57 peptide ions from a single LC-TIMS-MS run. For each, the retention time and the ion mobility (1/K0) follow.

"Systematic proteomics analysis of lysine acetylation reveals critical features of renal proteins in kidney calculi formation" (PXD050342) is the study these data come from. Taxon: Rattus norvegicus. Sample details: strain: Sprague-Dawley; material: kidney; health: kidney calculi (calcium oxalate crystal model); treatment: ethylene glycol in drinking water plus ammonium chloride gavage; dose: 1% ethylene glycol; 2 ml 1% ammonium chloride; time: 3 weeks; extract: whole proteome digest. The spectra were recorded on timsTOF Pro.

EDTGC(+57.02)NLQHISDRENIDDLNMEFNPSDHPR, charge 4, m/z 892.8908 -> 1/K0 1.076, RT 51.4 min
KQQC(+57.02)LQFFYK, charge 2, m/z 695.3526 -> 1/K0 0.994, RT 38.8 min
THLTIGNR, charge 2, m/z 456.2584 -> 1/K0 0.836, RT 10.5 min
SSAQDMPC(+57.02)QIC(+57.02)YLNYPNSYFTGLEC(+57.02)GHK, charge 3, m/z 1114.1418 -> 1/K0 1.098, RT 73.7 min
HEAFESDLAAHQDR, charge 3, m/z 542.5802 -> 1/K0 0.875, RT 16.0 min
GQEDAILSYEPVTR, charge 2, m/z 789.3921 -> 1/K0 1.061, RT 49.6 min
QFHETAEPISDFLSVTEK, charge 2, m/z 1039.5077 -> 1/K0 1.227, RT 67.5 min
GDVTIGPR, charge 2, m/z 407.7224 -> 1/K0 0.765, RT 15.8 min
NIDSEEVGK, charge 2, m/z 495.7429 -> 1/K0 0.840, RT 10.1 min
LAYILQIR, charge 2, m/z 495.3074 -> 1/K0 0.881, RT 59.9 min
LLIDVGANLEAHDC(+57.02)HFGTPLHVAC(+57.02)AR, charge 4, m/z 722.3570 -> 1/K0 1.007, RT 61.7 min
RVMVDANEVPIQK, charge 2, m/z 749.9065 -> 1/K0 1.056, RT 30.0 min
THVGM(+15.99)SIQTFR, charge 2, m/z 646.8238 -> 1/K0 0.968, RT 18.9 min
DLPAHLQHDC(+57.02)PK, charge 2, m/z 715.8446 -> 1/K0 1.051, RT 14.1 min
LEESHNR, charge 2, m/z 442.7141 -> 1/K0 0.814, RT 4.3 min
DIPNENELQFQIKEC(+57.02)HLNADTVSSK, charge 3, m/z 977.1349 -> 1/K0 1.094, RT 52.9 min
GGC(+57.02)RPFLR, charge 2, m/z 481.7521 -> 1/K0 0.851, RT 14.1 min
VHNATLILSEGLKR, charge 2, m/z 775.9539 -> 1/K0 1.135, RT 33.9 min
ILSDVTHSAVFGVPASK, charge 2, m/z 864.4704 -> 1/K0 1.151, RT 50.2 min
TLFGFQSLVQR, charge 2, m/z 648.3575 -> 1/K0 0.988, RT 72.9 min
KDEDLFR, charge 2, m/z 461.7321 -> 1/K0 0.822, RT 16.6 min
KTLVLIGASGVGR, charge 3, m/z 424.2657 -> 1/K0 0.804, RT 38.0 min
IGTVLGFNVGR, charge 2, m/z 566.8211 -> 1/K0 0.889, RT 58.7 min
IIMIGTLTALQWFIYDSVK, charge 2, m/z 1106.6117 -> 1/K0 1.242, RT 89.7 min
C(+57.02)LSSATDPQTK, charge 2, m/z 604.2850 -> 1/K0 0.926, RT 9.3 min
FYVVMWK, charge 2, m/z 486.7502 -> 1/K0 0.832, RT 64.4 min
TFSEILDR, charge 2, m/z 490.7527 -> 1/K0 0.851, RT 40.4 min
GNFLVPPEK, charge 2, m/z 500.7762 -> 1/K0 0.842, RT 36.7 min
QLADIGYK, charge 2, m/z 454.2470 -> 1/K0 0.823, RT 25.9 min
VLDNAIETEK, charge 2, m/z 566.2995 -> 1/K0 0.915, RT 20.9 min
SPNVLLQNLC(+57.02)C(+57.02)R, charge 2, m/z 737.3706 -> 1/K0 1.031, RT 53.1 min
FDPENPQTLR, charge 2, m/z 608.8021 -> 1/K0 0.920, RT 30.6 min
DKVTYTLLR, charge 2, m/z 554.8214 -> 1/K0 0.919, RT 33.4 min
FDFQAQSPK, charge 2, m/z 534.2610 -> 1/K0 0.895, RT 29.2 min
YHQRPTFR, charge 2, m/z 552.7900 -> 1/K0 0.900, RT 7.7 min
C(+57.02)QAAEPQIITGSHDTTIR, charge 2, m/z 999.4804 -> 1/K0 1.213, RT 31.3 min
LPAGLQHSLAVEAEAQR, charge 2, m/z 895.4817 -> 1/K0 1.138, RT 42.5 min
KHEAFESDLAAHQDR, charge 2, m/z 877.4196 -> 1/K0 1.109, RT 11.0 min
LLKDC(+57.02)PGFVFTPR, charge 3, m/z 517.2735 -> 1/K0 0.805, RT 51.4 min
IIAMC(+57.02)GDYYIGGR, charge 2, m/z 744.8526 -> 1/K0 1.054, RT 53.0 min
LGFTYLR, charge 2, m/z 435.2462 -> 1/K0 0.823, RT 48.3 min
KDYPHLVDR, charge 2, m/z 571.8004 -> 1/K0 0.923, RT 12.3 min
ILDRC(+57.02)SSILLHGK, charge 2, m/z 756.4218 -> 1/K0 1.087, RT 29.4 min
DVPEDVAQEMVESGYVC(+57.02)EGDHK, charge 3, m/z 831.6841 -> 1/K0 1.025, RT 62.5 min
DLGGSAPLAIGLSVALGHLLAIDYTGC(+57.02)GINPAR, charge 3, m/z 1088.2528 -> 1/K0 1.138, RT 89.7 min
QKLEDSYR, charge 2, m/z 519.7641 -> 1/K0 0.891, RT 8.4 min
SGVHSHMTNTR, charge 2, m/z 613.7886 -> 1/K0 0.951, RT 6.2 min
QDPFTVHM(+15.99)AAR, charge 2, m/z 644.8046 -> 1/K0 0.984, RT 18.4 min
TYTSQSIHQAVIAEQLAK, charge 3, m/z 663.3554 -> 1/K0 0.976, RT 42.0 min
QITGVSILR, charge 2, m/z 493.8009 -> 1/K0 0.862, RT 43.7 min
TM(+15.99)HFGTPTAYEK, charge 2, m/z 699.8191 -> 1/K0 0.991, RT 16.9 min
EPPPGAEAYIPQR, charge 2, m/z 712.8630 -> 1/K0 1.001, RT 35.0 min
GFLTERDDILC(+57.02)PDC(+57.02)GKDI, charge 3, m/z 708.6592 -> 1/K0 0.922, RT 59.4 min
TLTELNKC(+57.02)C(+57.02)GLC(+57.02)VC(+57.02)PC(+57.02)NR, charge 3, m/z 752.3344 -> 1/K0 0.916, RT 37.9 min
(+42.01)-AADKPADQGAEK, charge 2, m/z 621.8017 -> 1/K0 0.968, RT 7.7 min
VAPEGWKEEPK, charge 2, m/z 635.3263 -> 1/K0 1.022, RT 14.8 min
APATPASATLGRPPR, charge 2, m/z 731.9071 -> 1/K0 1.056, RT 19.2 min